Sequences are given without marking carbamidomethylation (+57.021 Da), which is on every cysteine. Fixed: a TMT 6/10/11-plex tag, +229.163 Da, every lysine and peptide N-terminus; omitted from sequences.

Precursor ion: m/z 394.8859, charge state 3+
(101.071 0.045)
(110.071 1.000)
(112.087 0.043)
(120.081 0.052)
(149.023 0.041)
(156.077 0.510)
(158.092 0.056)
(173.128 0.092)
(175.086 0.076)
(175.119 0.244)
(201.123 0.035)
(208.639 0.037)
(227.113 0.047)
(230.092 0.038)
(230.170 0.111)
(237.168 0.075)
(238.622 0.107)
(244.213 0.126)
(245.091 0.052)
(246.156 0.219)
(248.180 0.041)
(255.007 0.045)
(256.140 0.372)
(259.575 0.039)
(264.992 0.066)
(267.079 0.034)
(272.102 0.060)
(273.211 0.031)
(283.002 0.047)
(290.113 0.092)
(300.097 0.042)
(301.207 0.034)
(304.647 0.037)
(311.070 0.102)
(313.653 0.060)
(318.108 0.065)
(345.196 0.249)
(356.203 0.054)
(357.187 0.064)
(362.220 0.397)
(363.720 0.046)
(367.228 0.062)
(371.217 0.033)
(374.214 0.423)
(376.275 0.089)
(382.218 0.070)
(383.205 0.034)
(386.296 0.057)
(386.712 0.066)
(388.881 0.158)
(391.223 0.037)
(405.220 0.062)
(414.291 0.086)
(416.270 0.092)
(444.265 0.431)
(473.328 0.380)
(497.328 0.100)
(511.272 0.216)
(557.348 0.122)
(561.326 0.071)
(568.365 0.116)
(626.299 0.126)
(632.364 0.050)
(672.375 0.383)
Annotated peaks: 101.071 -> immonium Q, 110.071 -> immonium H, 112.087 -> immonium R-NH3, 158.092 -> y(1)-NH3, 175.119 -> y(1), 230.170 -> intact tag, 246.156 -> y(2), 256.140 -> y(4) 2+, 304.647 -> y(5)-H2O 2+, 313.653 -> y(5) 2+, 345.196 -> b(1), 356.203 -> y(3)-H2O, 357.187 -> y(3)-NH3, 374.214 -> y(3), 388.881 -> precursor-H2O 3+, 405.220 -> b(5) 2+, 416.270 -> a(2), 444.265 -> b(2), 511.272 -> y(4), 557.348 -> b(3), 626.299 -> y(5), 672.375 -> b(4)
Plausible peptides:
* DVLDHQAR: confident
PTMs: only the fixed ones
Theoretical neutral mass: 1181.6356 Da
Precursor mass error: +0.2 ppm
Bonds covered: 7 of 7
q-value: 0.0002
Order not fixed by the main ion series: none

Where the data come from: The sample originates from Oceanidesulfovibrio marinus. For digestion, trypsin was used. Instrument and fragmentation method: Q Exactive Plus, HCD.